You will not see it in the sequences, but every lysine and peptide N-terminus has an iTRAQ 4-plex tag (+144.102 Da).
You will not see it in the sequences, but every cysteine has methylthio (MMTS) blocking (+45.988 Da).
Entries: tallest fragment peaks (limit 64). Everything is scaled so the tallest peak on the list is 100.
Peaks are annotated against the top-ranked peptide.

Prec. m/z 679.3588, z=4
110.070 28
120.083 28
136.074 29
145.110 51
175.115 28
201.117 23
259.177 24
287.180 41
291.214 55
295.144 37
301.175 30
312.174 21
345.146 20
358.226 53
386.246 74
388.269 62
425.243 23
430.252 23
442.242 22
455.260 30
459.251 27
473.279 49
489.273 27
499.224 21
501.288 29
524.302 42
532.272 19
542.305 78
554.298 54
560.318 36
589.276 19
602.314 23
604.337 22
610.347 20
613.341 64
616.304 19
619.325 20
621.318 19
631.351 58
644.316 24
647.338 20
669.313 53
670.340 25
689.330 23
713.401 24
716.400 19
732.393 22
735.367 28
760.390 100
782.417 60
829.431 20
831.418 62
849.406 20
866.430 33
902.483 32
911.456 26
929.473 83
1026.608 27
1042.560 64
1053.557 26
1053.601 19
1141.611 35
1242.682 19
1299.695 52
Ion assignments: imm H (110.070) | imm F (120.083) | cleaved tag (145.110) | y1+ (175.115) | b2+ (287.180) | y2-NH3+ (295.144) | y2+ (312.174) | b3+ (386.246) | b4+ (473.279) | b5-H2O+ (542.305) | y4+ (554.298) | b5+ (560.318) | b6-H2O+ (613.341) | b6+ (631.351) | y5+ (669.313) | a7+ (732.393) | b7+ (760.390) | y6+ (782.417) | b8+ (831.418) | b9+ (902.483) | y7-H2O+ (911.456) | y7+ (929.473) | y8+ (1042.560) | y9+ (1141.611) | y10+ (1242.682) | y11+ (1299.695)
Peptide call: AAVSSAEAAQSLGQGTVLFIDEIHR [99%]
Elemental formula: C115[13C]3H192N33[15N]O39; Mass error: -3.5 ppm; Cleavages seen: 18 of 24; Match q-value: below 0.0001; Source protein: Replication-associated recombination protein A (DN052_06320, A0A2W1K7B1); Position in protein: 88-112; Protein's organism: Acidithiobacillus ferrooxidans; Residues whose order the peaks leave open: A1-A2, Q10-Q14, E22-I23

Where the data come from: The biological material was derived from Acidithiobacillus ferrooxidans ATCC 53993. Sample details: strain: ATCC 53993; material: cells; itraq mix: control (114), adapted to 100 mM CdSO4 (115), 60 min shock in 75 mM CdSO4 (116). Peptides were produced with trypsin as the protease. Measured on TripleTOF 5600.